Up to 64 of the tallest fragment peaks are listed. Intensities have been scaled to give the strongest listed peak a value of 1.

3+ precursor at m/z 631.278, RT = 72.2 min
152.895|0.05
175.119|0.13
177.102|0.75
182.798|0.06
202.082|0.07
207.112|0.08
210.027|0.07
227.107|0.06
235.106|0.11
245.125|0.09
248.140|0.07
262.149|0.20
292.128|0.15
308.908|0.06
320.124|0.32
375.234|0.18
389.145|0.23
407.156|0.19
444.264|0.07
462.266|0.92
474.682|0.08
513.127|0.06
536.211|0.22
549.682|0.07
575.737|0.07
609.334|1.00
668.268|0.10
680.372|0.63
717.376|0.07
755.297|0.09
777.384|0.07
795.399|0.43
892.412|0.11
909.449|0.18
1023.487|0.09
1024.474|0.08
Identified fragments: 175.12 -> y1, 177.10 -> a1, 202.08 -> internal-NS, 207.11 -> internal-SF-CO, 235.11 -> internal-SF, 245.13 -> y2-NH3, 262.15 -> y2, 292.13 -> a2, 320.12 -> b2, 375.23 -> y3, 389.15 -> b3-H2O, 407.16 -> b3, 462.27 -> y4, 536.21 -> b4-H2O, 609.33 -> y5, 668.27 -> b5, 680.37 -> y6, 755.30 -> b6, 777.38 -> y7-H2O, 795.40 -> y7, 892.41 -> y8-NH3, 909.45 -> y8, 1023.49 -> y9
What it could be:
1. (+57.02)-FDSFNSNNNDAFSLSR: likely, 70%
Precursor neutral mass: 1890.812 Da

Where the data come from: The sample originates from Arabidopsis thaliana. The digest was prepared with trypsin.